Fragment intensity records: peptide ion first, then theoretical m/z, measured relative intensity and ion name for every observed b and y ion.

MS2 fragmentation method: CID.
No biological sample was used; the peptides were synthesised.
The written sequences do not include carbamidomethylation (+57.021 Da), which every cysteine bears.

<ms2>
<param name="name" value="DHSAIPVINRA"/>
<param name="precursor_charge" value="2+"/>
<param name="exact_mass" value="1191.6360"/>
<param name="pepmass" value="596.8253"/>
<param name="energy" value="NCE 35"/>
<mz>669.404 524.246 940.557 411.162 253.093 552.301 853.525 782.488 539.312 340.125 473.283 572.352 360.199 833.452 720.367 474.251 427.266 621.299 311.153 470.782 417.229 947.495 246.156 335.206 1077.616 1103.596</mz>
<abundance>999 523 244 172 144 139 138 126 80 37 29 23 22 16 14 14 8 7 7 7 4 3 3 2 1 1</abundance>
<annotation>"y(6)" "b(5)" "y(9)" "b(4)" "b(2)" "b(10) 2+" "y(8)" "y(7)" "y(10) 2+" "b(3)" "y(4)" "y(5)" "y(3)" "b(8)" "b(7)" "b(9) 2+" "y(8) 2+" "b(6)" "b(6) 2+" "y(9) 2+" "b(8) 2+" "b(9)" "y(2)" "y(6) 2+" "y(10)" "b(10)"</annotation>
</ms2>

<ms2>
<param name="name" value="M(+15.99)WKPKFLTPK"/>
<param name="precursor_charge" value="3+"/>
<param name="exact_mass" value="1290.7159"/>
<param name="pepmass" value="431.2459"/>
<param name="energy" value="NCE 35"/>
<mz>572.847 573.312 605.366 479.808 303.186 344.186 345.213 417.720 524.786 687.365 458.297 244.166 334.122 830.513 474.262 462.217 147.113 367.234 559.270 733.461 229.652 1048.565 280.138 231.612 173.110 947.517 834.433 958.608</mz>
<abundance>999 999 965 903 838 598 571 528 476 439 415 308 203 163 154 152 122 115 52 45 18 13 11 11 9 8 6 2</abundance>
<annotation>"y(9) 2+" "b(9) 2+" "y(5)" "y(8) 2+" "y(5) 2+" "b(5) 2+" "y(3)" "b(6) 2+" "b(8) 2+" "b(5)" "y(4)" "y(2)" "b(2)" "y(7)" "b(7) 2+" "b(3)" "y(1)" "y(6) 2+" "b(4)" "y(6)" "y(4) 2+" "b(8)" "b(4) 2+" "b(3) 2+" "y(3) 2+" "b(7)" "b(6)" "y(8)"</annotation>
</ms2>

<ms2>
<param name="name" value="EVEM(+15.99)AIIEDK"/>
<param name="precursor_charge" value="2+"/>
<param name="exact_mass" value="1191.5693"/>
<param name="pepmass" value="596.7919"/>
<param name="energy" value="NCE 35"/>
<mz>504.266 391.182 482.736 688.388 617.350 262.140 964.466 689.317 505.196 835.423 802.401 931.444 1046.471 576.233 418.215 229.118 358.161 532.271 1063.534 309.179 344.697</mz>
<abundance>999 536 219 217 192 184 171 134 123 109 89 44 29 28 28 23 13 10 1 1 1</abundance>
<annotation>"y(4)" "y(3)" "y(8) 2+" "y(6)" "y(5)" "y(2)" "y(8)" "b(6)" "b(4)" "y(7)" "b(7)" "b(8)" "b(9)" "b(5)" "y(7) 2+" "b(2)" "b(3)" "y(9) 2+" "y(9)" "y(5) 2+" "y(6) 2+"</annotation>
</ms2>

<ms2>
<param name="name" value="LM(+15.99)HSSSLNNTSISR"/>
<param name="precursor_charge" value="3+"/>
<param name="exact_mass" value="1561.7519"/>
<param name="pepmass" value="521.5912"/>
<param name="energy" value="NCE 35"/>
<mz>462.267 551.253 500.729 563.315 443.708 677.358 375.235 659.282 772.366 330.145 396.204 262.151 791.401 886.409 594.769 485.218 452.746 496.262 339.182 572.250 261.127 651.311 651.823 398.186 1000.452 725.341 694.827 175.119 282.161 539.778 583.294 243.112 188.121 904.485 286.628 231.637 1101.499 991.517 1078.549</mz>
<abundance>999 675 454 417 318 298 284 272 237 206 174 171 169 103 83 73 62 62 57 57 54 52 52 47 37 31 30 29 29 23 15 10 7 7 6 6 1 1 1</abundance>
<annotation>"y(4)" "b(10) 2+" "b(9) 2+" "y(5)" "b(8) 2+" "y(6)" "y(3)" "b(6)" "b(7)" "b(6) 2+" "y(7) 2+" "y(2)" "y(7)" "b(8)" "b(11) 2+" "b(4)" "y(8) 2+" "y(9) 2+" "y(6) 2+" "b(5)" "b(2)" "b(12) 2+" "y(12) 2+" "b(3)" "b(9)" "y(13) 2+" "b(13) 2+" "y(1)" "y(5) 2+" "y(10) 2+" "y(11) 2+" "b(4) 2+" "y(3) 2+" "y(8)" "b(5) 2+" "y(4) 2+" "b(10)" "y(9)" "y(10)"</annotation>
</ms2>

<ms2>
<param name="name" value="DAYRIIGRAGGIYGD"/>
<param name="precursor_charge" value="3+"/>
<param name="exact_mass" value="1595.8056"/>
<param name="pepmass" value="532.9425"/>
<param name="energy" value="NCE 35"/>
<mz>703.881 622.349 732.391 732.404 354.130 705.878 191.066 524.235 366.706 865.416 473.267 508.785 467.214 624.346 619.320 565.807 433.212 506.236 652.294 581.257 404.701 741.397 187.071 789.425 310.164 395.216 546.296 350.135 808.395 978.500 253.622 537.296 1016.564 1130.607 945.526</mz>
<abundance>999 795 634 634 292 163 146 82 37 36 29 29 27 27 18 16 15 14 11 10 9 9 9 6 5 5 4 4 3 2 2 2 1 1 1</abundance>
<annotation>"b(13) 2+" "b(12) 2+" "b(14) 2+" "b(6)" "y(3)" "y(13) 2+" "y(2)" "y(5)" "b(6) 2+" "y(9)" "b(8) 2+" "b(9) 2+" "y(4)" "y(12) 2+" "b(5)" "b(11) 2+" "y(9) 2+" "b(4)" "y(7)" "y(6)" "y(8) 2+" "y(14) 2+" "b(2)" "b(7)" "b(5) 2+" "b(7) 2+" "y(11) 2+" "b(3)" "y(8)" "y(10)" "b(4) 2+" "b(10) 2+" "b(9)" "b(11)" "b(8)"</annotation>
</ms2>

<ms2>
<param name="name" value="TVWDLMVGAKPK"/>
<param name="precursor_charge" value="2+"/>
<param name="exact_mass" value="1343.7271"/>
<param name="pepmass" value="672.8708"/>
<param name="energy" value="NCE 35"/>
<mz>572.813 1144.618 500.319 730.428 599.388 958.539 843.512 244.166 502.230 372.261 746.354 845.423 973.481 615.314 622.347 443.298 902.444 422.260 201.123 387.203 479.773 1101.576 551.292 1198.629 300.197 365.718 1243.687</mz>
<abundance>999 325 281 270 245 205 202 93 69 66 64 61 55 54 48 33 29 27 24 16 13 12 4 3 2 1 1</abundance>
<annotation>"y(10) 2+" "y(10)" "y(5)" "y(7)" "y(6)" "y(9)" "y(8)" "y(2)" "b(4)" "y(3)" "b(6)" "b(7)" "b(9)" "b(5)" "y(11) 2+" "y(4)" "b(8)" "y(8) 2+" "b(2)" "b(3)" "y(9) 2+" "b(10)" "b(10) 2+" "b(11)" "y(6) 2+" "y(7) 2+" "y(11)"</annotation>
</ms2>

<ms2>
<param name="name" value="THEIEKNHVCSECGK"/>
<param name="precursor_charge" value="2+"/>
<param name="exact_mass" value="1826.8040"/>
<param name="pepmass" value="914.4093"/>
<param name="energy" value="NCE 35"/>
<mz>740.270 1088.548 1090.440 1218.535 976.398 795.356 368.156 1347.578 580.240 1460.662 1248.579 839.339 481.241 1464.654 610.283 738.378 1589.705 989.480 852.421 364.165 624.793 1335.611 732.830 493.208 1681.706</mz>
<abundance>999 944 803 772 694 659 546 508 504 488 461 407 362 342 340 296 271 239 212 200 78 58 52 35 33</abundance>
<annotation>"y(6)" "b(9)" "y(9)" "y(10)" "y(8)" "y(13) 2+" "b(3)" "y(11)" "y(5)" "y(12)" "b(10)" "y(7)" "b(4)" "b(12)" "b(5)" "b(6)" "y(13)" "b(8)" "b(7)" "y(3)" "b(10) 2+" "b(11)" "b(12) 2+" "y(4)" "b(14)"</annotation>
</ms2>

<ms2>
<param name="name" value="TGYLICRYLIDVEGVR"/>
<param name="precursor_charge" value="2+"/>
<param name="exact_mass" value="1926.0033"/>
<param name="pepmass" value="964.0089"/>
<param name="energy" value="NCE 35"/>
<mz>1368.698 559.320 900.515 331.209 1596.809 1253.671 674.347 1063.578 787.431 1140.587 864.440 1752.899 322.140 798.908 803.443 884.974 1467.766 913.485 708.339 690.359 460.251 435.224 734.387 548.308 684.853 1027.503 514.255 1219.679 1653.830 627.339 610.343 532.293 1379.710 274.187 1492.794</mz>
<abundance>999 955 175 171 156 125 111 110 75 66 63 59 48 45 40 40 40 39 32 31 31 25 22 17 16 16 13 13 11 8 6 6 6 5 2</abundance>
<annotation>"b(11)" "y(5)" "y(8)" "y(3)" "b(13)" "b(10)" "y(6)" "y(9)" "y(7)" "b(9)" "b(7)" "b(15)" "b(3)" "b(13) 2+" "y(13) 2+" "y(14) 2+" "b(12)" "y(15) 2+" "b(6)" "y(11) 2+" "y(4)" "b(4)" "b(12) 2+" "b(5)" "b(11) 2+" "b(8)" "b(8) 2+" "y(10)" "b(14)" "b(10) 2+" "y(10) 2+" "y(9) 2+" "y(11)" "y(2)" "y(12)"</annotation>
</ms2>

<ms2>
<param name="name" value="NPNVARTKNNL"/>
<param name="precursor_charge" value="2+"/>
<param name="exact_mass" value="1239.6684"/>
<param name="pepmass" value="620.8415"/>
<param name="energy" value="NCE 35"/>
<mz>563.820 555.294 816.469 881.495 515.294 498.273 915.537 589.330 652.353 745.432 212.103 425.214 360.188 326.146 995.538 441.251 488.283 1029.580 753.400 496.251 458.272 246.145 408.738 295.169</mz>
<abundance>999 513 431 281 262 238 158 150 135 133 131 108 81 77 58 56 50 46 44 43 27 20 7 2</abundance>
<annotation>"y(10) 2+" "b(10) 2+" "y(7)" "b(8)" "y(9) 2+" "b(9) 2+" "y(8)" "y(5)" "b(6)" "y(6)" "b(2)" "b(4)" "y(3)" "b(3)" "b(9)" "b(8) 2+" "y(4)" "y(9)" "b(7)" "b(5)" "y(8) 2+" "y(2)" "y(7) 2+" "y(5) 2+"</annotation>
</ms2>

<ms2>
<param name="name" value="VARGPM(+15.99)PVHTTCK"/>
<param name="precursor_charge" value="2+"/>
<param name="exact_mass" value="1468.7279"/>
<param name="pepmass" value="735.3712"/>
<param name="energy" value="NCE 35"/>
<mz>662.318 628.324 824.445 646.298 961.504 842.419 509.239 685.837 307.143 408.191 327.214 1062.551 1163.599 582.303 1143.529 481.255 481.288 384.235 650.318 572.268 1086.507 1323.630 989.454 531.779 495.231 745.366 1299.630 314.665</mz>
<abundance>999 902 877 836 772 736 517 471 414 408 304 260 247 174 167 89 89 87 78 77 74 51 49 39 25 22 18 16</abundance>
<annotation>"b(12) 2+" "b(6)" "b(8)" "y(5)" "b(9)" "y(7)" "y(4)" "y(12) 2+" "y(2)" "y(3)" "b(3)" "b(10)" "b(11)" "b(11) 2+" "y(10)" "b(9) 2+" "b(5)" "b(4)" "y(11) 2+" "y(10) 2+" "y(9)" "b(12)" "y(8)" "b(10) 2+" "y(8) 2+" "y(6)" "y(11)" "b(6) 2+"</annotation>
</ms2>

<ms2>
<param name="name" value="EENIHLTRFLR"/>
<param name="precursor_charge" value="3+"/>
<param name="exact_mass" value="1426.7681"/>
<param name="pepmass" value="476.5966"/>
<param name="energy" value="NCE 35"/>
<mz>471.785 585.349 403.256 528.327 346.714 649.870 259.092 435.271 373.135 175.119 497.259 623.278 296.190 736.362 288.203 805.504 486.219 692.420 419.209 218.139 591.373 570.793 312.143 1140.580 368.685</mz>
<abundance>999 555 384 168 146 53 41 24 22 20 15 14 14 12 8 6 5 4 4 2 1 1 1 1 1</abundance>
<annotation>"y(7) 2+" "y(9) 2+" "y(6) 2+" "y(8) 2+" "y(5) 2+" "y(10) 2+" "b(2)" "y(3)" "b(3)" "y(1)" "b(8) 2+" "b(5)" "y(4) 2+" "b(6)" "y(2)" "y(6)" "b(4)" "y(5)" "b(7) 2+" "y(3) 2+" "y(4)" "b(9) 2+" "b(5) 2+" "b(9)" "b(6) 2+"</annotation>
</ms2>